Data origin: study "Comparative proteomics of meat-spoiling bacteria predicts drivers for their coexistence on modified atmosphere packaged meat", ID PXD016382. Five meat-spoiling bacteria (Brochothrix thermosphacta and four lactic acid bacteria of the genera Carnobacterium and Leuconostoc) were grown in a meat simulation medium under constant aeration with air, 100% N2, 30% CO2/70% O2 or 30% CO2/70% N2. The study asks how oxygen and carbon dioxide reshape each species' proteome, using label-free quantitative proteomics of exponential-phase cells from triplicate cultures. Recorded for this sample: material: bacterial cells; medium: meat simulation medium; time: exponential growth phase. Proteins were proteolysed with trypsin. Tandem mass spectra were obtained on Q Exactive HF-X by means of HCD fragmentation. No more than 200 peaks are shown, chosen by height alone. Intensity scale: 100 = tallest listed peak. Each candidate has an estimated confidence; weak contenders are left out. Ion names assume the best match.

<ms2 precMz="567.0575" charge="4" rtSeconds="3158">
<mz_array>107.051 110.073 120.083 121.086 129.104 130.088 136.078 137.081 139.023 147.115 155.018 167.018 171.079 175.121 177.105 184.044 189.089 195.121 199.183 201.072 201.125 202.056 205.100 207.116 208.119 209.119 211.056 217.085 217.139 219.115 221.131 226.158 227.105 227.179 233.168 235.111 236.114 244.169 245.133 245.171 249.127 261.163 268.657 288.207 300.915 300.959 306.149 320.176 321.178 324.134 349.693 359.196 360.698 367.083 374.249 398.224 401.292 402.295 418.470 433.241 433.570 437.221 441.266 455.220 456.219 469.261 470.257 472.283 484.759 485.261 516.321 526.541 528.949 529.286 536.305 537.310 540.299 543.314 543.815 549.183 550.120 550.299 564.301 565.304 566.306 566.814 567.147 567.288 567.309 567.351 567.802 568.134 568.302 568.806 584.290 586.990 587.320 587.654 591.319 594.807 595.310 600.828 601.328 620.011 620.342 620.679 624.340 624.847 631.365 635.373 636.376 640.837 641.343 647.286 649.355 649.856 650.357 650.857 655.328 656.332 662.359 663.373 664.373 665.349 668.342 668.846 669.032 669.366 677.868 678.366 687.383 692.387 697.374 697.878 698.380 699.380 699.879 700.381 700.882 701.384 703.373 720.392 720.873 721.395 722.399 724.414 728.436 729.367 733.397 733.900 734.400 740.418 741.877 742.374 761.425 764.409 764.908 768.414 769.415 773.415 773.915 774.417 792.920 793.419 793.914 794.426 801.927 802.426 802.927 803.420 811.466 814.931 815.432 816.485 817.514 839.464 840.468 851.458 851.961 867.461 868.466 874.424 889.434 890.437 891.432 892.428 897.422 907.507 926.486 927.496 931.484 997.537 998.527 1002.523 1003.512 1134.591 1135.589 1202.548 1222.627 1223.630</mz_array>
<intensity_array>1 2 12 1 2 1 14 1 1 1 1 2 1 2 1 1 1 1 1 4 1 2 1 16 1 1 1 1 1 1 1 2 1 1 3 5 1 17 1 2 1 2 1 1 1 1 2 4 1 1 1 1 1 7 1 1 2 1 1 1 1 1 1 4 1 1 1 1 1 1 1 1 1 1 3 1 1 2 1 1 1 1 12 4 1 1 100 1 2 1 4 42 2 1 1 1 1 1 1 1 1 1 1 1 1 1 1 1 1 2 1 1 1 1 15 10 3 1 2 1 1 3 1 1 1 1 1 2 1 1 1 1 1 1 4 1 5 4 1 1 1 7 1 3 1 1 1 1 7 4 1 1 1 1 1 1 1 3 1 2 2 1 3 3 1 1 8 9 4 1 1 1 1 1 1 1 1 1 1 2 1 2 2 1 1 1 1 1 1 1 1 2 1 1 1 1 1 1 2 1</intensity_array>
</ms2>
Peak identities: Imm-F 120.083 | Imm-F 13C 121.086 | Imm-Y 136.078 | Imm-Y 13C 137.081 | y1 175.121 | int(GF-CO) 177.105 | int(LI-CO) 199.183 | int(GF) 205.100 | b3(2+) 209.119 | int(PF-CO) 217.139 | int(FT-CO) 221.131 | int(LI) 227.179 | int(PF) 245.133 | int(FT) 249.127 | y2 288.207 | int(GFT) 306.149 | b2 320.176 | b2 13C 321.178 | b6(2+) 360.698 | y3 401.292 | y3 13C 402.295 | y11(3+) 433.241 | b8(2+) 484.759 | b8(2+) 13C 485.261 | y4 516.321 | a4 536.305 | a4 13C 537.310 | y9(2+) 543.314 | y9(2+) 13C 543.815 | b4 564.301 | b4 13C 565.304 | b4 13C2 566.306 | y10(2+) 600.828 | y10(2+) 13C 601.328 | a5 635.373 | a5 13C 636.376 | y11-NH3(2+) 640.837 | y11-NH3(2+) 13C 641.343 | y11(2+) 649.355 | y11(2+) 13C 649.856 | y11(2+) 13C2 650.357 | y11(2+) 13C3 650.857 | b5 663.373 | b5 13C 664.373 | int(PDREIG) 668.342 | y6 687.383 | y12(2+) 699.879 | y12(2+) 13C 700.381 | y12(2+) 13C2 700.882 | y12(2+) 13C3 701.384 | b6 720.392 | b6 13C 721.395 | b6 13C2 722.399 | y13-H2O(2+) 764.409 | y13-NH3(2+) 764.908 | y13(2+) 773.415 | y13(2+) 13C 773.915 | y13(2+) 13C2 774.417 | y14-H2O(2+) 792.920 | y14-NH3(2+) 793.419 | y14-NH3(2+) 13C 793.914 | y14(2+) 801.927 | y14(2+) 13C 802.426 | y14(2+) 13C2 802.927 | a7 839.464 | a7 13C 840.468 | y15(2+) 851.458 | y15(2+) 13C 851.961 | b7 867.461 | b7 13C 868.466
Shortlist:
1) RYPFVGFTPDREIGNDLIR, 0.99
Modifications: none
Formula: C103H157N29O29
Monoisotopic mass: 2264.1702 Da
Error: +13.5 ppm
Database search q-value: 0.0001
Residues the ladder does not order: R1-Y2, R11-I13, G14-N15